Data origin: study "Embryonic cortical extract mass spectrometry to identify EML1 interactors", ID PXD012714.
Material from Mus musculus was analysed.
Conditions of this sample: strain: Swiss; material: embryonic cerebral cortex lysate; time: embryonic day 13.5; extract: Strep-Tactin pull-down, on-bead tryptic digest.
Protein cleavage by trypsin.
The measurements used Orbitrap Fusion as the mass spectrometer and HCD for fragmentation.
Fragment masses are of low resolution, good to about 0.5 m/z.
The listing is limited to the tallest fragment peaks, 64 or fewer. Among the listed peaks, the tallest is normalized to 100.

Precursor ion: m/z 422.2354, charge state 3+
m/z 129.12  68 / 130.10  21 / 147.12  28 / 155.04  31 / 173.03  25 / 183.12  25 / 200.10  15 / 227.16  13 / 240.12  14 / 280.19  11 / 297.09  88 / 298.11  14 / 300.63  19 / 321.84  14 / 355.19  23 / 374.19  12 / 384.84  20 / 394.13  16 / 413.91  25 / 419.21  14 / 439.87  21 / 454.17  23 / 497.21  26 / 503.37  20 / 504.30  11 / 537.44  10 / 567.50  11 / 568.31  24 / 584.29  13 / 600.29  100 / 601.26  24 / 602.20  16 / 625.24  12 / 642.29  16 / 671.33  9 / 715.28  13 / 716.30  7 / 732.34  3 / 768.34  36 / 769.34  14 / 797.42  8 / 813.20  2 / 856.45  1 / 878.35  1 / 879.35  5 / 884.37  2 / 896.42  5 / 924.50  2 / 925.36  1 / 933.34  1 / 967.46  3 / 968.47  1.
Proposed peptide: EAPAQPAPEKVK
Posterior probability: 99%
Could also be: none
PTMs: none
Elemental formula: C56H93N15O18
Backbone bonds with an ion: 9 of 11
Taxon: Mus musculus
Neutral mass: 1263.684 Da
Order not fixed by the main ion series: A2-P3, K10-V11
Interpreted peaks:
  129.12 y1-H2O
  147.12 y1
  173.03 a2
  183.12 b2-H2O
  280.19 b3-H2O
  300.63 y5++
  374.19 y3
  384.84 y7++
  439.87 y8-H2O++
  497.21 b5
  503.37 y4
  568.31 y11++
  600.29 y5
  601.26 y5 M+1
  671.33 y6
  768.34 y7
  769.34 y7 M+1
  896.42 y8
  967.46 y9
  968.47 y9 M+1